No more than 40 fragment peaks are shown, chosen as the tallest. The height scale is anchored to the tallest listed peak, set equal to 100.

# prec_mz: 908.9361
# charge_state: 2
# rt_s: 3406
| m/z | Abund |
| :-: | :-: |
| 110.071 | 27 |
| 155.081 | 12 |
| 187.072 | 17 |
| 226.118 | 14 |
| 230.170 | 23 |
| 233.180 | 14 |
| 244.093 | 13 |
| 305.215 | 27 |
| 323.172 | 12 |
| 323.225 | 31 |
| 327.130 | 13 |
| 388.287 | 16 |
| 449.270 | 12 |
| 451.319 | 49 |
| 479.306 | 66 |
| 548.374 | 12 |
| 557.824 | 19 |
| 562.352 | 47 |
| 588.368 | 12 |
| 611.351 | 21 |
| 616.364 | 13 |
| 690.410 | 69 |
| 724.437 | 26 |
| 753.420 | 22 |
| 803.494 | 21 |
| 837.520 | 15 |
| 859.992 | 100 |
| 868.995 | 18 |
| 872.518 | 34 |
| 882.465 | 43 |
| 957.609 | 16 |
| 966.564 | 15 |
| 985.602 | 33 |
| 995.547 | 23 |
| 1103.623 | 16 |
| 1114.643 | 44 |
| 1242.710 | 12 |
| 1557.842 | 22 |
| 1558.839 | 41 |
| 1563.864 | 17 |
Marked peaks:
b_2+: 449.27
b_3+: 562.35
b_4+: 690.41
b_5+: 803.49
y_2-H2O+: 244.09
b_6-H3PO4+: 872.52
b_7-H3PO4+: 985.60
b_8-H3PO4+: 1114.64
b_9-H3PO4+: 1242.71
cleaved tag: 305.22
Putative peptide: [+304.2071]-SGLQLS[+79.9663]LEQGTGEN
How sure: 99%
PTMs: a TMTpro tag on the N-terminus and phosphorylation on S6
Chemical formula: C66[13C]7H123N18[15N]2O31P
Share of listed intensity explained: 30%
Bonds covered: 4 of 13
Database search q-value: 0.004
Protein match: Nuclear autoantigen Sp-100 (SP100, P23497)
Protein's organism: Homo sapiens
Measured neutral mass: 1815.858 Da
Order not fixed by the main ion series: S1-G2, S6-N14

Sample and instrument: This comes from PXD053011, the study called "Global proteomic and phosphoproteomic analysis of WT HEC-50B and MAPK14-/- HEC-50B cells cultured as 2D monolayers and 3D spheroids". Sampled organism(s): Homo sapiens. Conditions of this sample: strain: HEC-50B; material: cells; time: 12 days culture; extract: phosphopeptides (Fe-NTA enrichment); mixed conditions: wild type and MAPK14 knockout, 2D monolayer and 3D spheroid; fraction: 2. Proteins were proteolysed with trypsin. Instrument: Orbitrap Exploris 480 (fragmentation by HCD).